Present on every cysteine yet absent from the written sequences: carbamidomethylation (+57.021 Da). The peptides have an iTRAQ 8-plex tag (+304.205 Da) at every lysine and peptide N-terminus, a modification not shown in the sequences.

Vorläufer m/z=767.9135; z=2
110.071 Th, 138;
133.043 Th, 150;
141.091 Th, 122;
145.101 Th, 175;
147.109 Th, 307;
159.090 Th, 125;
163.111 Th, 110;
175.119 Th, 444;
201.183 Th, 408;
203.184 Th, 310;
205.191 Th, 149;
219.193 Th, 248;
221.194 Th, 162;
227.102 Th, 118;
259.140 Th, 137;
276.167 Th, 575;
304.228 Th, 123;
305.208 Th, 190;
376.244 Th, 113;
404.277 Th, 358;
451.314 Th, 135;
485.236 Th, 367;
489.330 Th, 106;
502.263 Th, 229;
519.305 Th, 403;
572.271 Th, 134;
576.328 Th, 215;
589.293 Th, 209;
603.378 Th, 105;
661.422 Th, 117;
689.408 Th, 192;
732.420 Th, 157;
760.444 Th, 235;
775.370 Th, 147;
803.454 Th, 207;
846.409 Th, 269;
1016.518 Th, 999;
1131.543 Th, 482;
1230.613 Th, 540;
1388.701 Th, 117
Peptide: VDGIAWSPETR
Est. probability: 99%
PTMs: only the fixed ones; Chemical formula: C61[13C]7H107N18[15N]O21; Calculated monoisotopic mass: 1533.8094 Da; Mass error: +2.0 ppm; Bonds covered: 9 of 10; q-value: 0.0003; Protein: Nucleoporin Nup37 (NUP37, A0A452EME7); Species: Capra hircus; Order not fixed by the main ion series: P8-E9
Fragment assignments:
110.071 Th, 138 (none);
133.043 Th, 150 (none);
141.091 Th, 122 (none);
145.101 Th, 175 (none);
147.109 Th, 307 (none);
159.090 Th, 125 (W immonium);
163.111 Th, 110 (none);
175.119 Th, 444 (y1);
201.183 Th, 408 (none);
203.184 Th, 310 (none);
205.191 Th, 149 (none);
219.193 Th, 248 (none);
221.194 Th, 162 (none);
227.102 Th, 118 (internal PE);
259.140 Th, 137 (y2-17);
276.167 Th, 575 (y2);
304.228 Th, 123 (none);
305.208 Th, 190 (none);
376.244 Th, 113 (none);
404.277 Th, 358 (b1);
451.314 Th, 135 (none);
485.236 Th, 367 (y4-17);
489.330 Th, 106 (none);
502.263 Th, 229 (y4);
519.305 Th, 403 (b2);
572.271 Th, 134 (y5-17);
576.328 Th, 215 (b3);
589.293 Th, 209 (y5);
603.378 Th, 105 (none);
661.422 Th, 117 (a4);
689.408 Th, 192 (b4);
732.420 Th, 157 (none);
760.444 Th, 235 (b5);
775.370 Th, 147 (y6);
803.454 Th, 207 (none);
846.409 Th, 269 (y7);
1016.518 Th, 999 (y9);
1131.543 Th, 482 (y10);
1230.613 Th, 540 (none);
1388.701 Th, 117 (none)

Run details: The biological source of the sample is Capra hircus. Protease for the digest: trypsin. Spectrometer: Q Exactive HF.